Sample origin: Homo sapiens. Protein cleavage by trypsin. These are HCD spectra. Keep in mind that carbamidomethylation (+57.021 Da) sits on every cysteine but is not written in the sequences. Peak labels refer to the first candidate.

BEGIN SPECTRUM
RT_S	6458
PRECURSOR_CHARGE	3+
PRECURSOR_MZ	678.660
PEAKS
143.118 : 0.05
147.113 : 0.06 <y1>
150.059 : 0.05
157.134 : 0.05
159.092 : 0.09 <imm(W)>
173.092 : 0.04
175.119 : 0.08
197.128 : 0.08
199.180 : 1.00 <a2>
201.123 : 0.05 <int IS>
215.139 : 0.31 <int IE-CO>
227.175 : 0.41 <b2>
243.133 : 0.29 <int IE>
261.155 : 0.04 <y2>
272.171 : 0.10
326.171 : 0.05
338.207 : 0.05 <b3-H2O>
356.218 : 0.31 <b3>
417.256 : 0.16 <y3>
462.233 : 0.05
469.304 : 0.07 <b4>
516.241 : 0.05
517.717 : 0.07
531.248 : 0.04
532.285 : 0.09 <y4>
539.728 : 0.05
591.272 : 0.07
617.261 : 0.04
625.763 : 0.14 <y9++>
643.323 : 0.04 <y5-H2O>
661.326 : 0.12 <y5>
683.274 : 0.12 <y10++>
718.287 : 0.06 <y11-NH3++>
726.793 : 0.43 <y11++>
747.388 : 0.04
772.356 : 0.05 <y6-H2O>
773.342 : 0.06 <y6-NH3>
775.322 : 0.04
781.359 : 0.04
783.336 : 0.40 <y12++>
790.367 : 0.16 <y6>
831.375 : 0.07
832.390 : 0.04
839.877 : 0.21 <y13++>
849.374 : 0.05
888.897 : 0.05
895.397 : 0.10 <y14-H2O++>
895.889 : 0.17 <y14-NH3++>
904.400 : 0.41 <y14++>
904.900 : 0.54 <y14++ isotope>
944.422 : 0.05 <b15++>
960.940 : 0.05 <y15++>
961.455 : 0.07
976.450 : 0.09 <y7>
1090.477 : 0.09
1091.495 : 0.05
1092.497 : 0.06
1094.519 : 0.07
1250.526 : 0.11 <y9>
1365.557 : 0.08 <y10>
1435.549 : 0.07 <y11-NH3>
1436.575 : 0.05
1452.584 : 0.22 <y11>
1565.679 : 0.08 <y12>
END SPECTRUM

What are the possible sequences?
  LIEIISDCNWEEDRNK [high]

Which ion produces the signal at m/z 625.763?
m/z 625.763, ion y9++, the last 9 residues (CNWEEDRNK), charge 2+.

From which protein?
MAX gene-associated protein (MGA, Q8IWI9), residues 1335 to 1350.